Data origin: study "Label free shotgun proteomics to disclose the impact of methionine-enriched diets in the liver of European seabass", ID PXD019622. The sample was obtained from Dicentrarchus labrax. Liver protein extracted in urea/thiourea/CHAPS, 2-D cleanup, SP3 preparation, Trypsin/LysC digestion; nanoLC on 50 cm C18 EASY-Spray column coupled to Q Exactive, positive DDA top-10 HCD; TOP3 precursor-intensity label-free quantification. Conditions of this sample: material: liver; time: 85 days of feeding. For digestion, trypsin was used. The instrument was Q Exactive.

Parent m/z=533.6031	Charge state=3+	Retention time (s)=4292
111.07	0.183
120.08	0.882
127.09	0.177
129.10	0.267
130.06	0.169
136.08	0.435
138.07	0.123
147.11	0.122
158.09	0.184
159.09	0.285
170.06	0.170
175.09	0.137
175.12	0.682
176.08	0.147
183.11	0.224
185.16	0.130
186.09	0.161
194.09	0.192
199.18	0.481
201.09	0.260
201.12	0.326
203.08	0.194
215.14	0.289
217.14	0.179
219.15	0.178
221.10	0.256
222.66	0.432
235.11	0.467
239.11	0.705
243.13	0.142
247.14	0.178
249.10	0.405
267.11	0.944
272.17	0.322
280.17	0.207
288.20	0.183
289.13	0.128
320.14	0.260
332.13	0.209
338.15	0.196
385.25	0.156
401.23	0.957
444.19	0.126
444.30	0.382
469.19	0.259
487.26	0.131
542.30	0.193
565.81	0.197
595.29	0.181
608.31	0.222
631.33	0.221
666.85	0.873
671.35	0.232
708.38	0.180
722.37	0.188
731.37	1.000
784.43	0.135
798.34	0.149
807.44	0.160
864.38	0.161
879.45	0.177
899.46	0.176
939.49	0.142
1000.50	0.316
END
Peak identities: 158.09: y1-NH3, 175.09: int(AM-CO), 175.12: y1, 201.09: int(EA), 203.08: int(AM), 215.14: int(IT), 222.66: y3++, 239.11: a2, 243.13: int(LE), 249.10: b2-H2O, 267.11: b2, 280.17: y4++, 288.20: y2, 320.14: b3-H2O, 332.13: int(EAM), 338.15: b3, 401.23: y6++, 444.30: y3, 469.19: b4, 542.30: y4-NH3, 565.81: y9++, 631.33: y10++, 666.85: y11++, 671.35: y5-NH3, 722.37: y12-H2O++, 731.37: y12++, 784.43: y6-NH3, 798.34: b7, 899.46: y7-NH3, 1000.50: y8-NH3
Interpretation: HEAMITDLEDRLR
Confidence: 0.99
Share of listed intensity explained: 58%
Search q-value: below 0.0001
Measured neutral mass: 1597.787 Da
Residues whose order the peaks leave open: I5-D7, L8-E9